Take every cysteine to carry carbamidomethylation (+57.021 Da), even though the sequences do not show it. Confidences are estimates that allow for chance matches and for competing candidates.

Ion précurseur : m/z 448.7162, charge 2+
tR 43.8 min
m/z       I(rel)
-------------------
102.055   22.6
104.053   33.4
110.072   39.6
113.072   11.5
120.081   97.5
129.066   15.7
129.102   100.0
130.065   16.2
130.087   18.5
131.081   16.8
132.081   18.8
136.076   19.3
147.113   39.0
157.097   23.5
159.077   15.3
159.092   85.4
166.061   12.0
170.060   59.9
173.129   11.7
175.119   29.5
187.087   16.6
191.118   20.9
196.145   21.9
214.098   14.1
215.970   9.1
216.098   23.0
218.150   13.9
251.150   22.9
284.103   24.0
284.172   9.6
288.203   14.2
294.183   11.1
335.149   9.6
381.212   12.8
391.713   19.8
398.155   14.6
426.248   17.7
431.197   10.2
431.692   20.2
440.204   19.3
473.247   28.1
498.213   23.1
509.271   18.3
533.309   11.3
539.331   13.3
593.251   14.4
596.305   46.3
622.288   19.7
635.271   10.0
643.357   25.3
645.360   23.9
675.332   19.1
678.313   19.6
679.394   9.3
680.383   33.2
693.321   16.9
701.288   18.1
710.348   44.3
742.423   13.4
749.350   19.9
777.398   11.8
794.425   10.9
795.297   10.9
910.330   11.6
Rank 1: WNSGASFK
How sure: 0.99
Runners-up: none found
PTMs: none
Monoisotopic mass: 895.4188 Da
Error: -1.1 ppm
Intensity explained: 39%
Bonds covered: 6 of 7
Stretches of unproven order: G4-A5
Marked peaks: 120.081 (Imm-F) | 129.102 (y1-H2O) | 130.087 (y1-NH3) | 147.113 (y1) | 159.092 (Imm-W) | 216.098 (internal SGA) | 284.103 (b2-NH3) | 294.183 (y2) | 381.212 (y3) | 440.204 (precursor-NH3²⁺) | 498.213 (b5-H2O) | 509.271 (y5) | 596.305 (y6) | 693.321 (y7-NH3) | 710.348 (y7)

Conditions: Species of origin: Mus musculus. Conditions of this sample: genotype: wild type; health: healthy. Peptides were produced with trypsin as the protease. These are HCD spectra acquired on Q Exactive HF-X.